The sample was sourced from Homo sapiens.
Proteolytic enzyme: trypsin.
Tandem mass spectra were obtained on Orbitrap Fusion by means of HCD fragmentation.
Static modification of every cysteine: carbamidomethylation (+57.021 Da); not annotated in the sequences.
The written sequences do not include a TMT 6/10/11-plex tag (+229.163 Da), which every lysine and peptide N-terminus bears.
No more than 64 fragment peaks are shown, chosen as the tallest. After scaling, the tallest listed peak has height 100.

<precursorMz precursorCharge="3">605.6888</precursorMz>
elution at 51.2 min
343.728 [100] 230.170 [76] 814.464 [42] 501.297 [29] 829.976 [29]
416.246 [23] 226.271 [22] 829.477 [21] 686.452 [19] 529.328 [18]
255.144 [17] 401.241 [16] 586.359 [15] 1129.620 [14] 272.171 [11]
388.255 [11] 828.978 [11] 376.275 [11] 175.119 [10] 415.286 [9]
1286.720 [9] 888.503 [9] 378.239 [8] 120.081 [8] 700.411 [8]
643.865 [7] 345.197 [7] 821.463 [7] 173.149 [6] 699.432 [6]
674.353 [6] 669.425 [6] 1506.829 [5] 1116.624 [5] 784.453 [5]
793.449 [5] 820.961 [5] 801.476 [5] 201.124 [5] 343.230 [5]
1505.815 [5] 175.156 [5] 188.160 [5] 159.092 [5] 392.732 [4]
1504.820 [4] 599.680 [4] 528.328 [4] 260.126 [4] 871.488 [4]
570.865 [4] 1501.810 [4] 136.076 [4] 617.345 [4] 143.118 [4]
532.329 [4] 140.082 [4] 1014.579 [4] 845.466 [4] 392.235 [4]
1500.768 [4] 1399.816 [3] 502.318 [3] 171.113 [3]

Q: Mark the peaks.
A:
175.12: y1
272.17: y2
686.45: y4
343.73: y4++
801.48: y5
401.24: y5++
888.50: y6
501.30: y7++
1116.62: y8
1286.72: y10
643.87: y10++
1399.82: y11
700.41: y11++
416.25: b1
529.33: b2
586.36: b3
699.43: b4
814.46: b5
1014.58: b7
1129.62: b8
820.96: b11++
255.14: y2-NH3
669.43: y4-NH3
784.45: y5-NH3
392.73: y5-NH3++
871.49: y6-NH3
388.26: a1
599.68: p-H2O+++
143.12: IG-CO internal
171.11: IG internal
201.12: LS internal
415.29: GK internal
617.35: SN[Deamidated]GK internal
159.09: imm W
230.17: cleaved tag
821.46: b11++ isotope

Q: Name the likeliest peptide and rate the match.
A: WIGLDLSN[Deamidated]GKPR
Reliability: 99%
Lower-ranked matches: n/a

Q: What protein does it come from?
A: T-complex protein 1 subunit alpha (TCP1, P17987), residues 485 to 496.

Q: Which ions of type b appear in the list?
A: b1, b2, b3, b4, b5, b7, b8 and b11.

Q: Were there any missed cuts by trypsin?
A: Missed cleavages: none.